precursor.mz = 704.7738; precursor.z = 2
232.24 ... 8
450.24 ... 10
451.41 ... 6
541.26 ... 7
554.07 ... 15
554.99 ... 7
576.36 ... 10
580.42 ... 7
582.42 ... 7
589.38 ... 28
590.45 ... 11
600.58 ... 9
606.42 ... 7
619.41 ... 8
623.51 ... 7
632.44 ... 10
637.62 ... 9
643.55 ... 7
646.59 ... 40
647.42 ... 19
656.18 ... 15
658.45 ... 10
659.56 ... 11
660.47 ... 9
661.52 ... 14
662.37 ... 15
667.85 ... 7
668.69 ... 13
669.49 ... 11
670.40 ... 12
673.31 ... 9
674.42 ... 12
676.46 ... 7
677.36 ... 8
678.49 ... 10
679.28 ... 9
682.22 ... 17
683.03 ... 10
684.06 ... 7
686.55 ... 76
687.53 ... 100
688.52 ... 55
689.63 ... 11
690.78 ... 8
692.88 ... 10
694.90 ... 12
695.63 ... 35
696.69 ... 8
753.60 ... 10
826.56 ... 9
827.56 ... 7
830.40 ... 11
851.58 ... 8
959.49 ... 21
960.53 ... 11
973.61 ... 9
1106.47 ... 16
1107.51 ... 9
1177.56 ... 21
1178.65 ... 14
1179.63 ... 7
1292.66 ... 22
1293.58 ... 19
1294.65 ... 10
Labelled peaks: 232.24 -> y2 | 450.24 -> y4 | 541.26 -> b4 | 830.40 -> b6 | 959.49 -> b7 | 1106.47 -> b8 | 1177.56 -> b9 | 695.63 -> precursor-H2O++ | 960.53 -> b7 isotope | 1107.51 -> b8 isotope | 1178.65 -> b9 isotope
Best match: M(+15.99)TEYDC(+71.04)EFANV, probability 40%; else none of these, probability 60%
Neutral mass: 1407.533 Da

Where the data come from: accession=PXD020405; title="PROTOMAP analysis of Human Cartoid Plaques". Material from Homo sapiens was analysed. The study compares the proteome of ruptured (ulcerated) regions of human carotid atherosclerotic plaques with stable plaque tissue from the same specimens, using the PROTOMAP approach. Sample conditions: material: carotid atherosclerotic plaque tissue; clinical group: carotid atherosclerosis; method: SDS-PAGE in-gel tryptic digest, label-free LC-MS/MS; fraction: gel band 17. Digest: trypsin. MS2 fragmentation method: CID. Fragments were measured at unit resolution, so match them within 0.5 m/z.